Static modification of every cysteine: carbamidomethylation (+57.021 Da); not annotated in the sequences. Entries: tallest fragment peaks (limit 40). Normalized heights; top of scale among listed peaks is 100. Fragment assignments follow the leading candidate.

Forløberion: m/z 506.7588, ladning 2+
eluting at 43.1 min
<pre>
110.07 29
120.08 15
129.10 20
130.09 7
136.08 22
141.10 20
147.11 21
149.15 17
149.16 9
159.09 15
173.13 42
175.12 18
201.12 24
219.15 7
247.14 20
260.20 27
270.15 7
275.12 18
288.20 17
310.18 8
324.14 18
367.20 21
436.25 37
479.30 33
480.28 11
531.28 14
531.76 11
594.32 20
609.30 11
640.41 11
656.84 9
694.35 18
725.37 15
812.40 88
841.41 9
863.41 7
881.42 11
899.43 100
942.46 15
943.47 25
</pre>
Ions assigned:
y1 147.11
y2 310.18
y3 367.20
y4 480.28
y5 594.32
y6 725.37
y7 812.40
y8 899.43
b2 201.12
y1-H2O 129.10
y1-NH3 130.09
y8-H2O 881.42
b3-H2O 270.15
a2 173.13
imm. Y 136.08
Match: LSSMNLGYK
Reliability: almost certain
Alternatives: none found
PTMs: none; Chemical formula: C44H73N11O14S; Precursor mass error: -2.8 ppm; Intensity explained: 49%; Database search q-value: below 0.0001; From protein: Protein sel-1 homolog 3 (SEL1L3, Q68CR1); Species: Homo sapiens; Precursor neutral mass: 1011.503 Da; Order not fixed by the main ion series: none

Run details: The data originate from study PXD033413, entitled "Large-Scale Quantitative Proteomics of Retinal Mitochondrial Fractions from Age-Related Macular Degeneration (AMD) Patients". Sample from Homo sapiens. Experimental condition: material: retinal pigment epithelium, organelle-enriched fraction; clinical group: early AMD (Minnesota Grading System stage 2). The peptides result from digestion with trypsin. These spectra were measured on Orbitrap Fusion Lumos.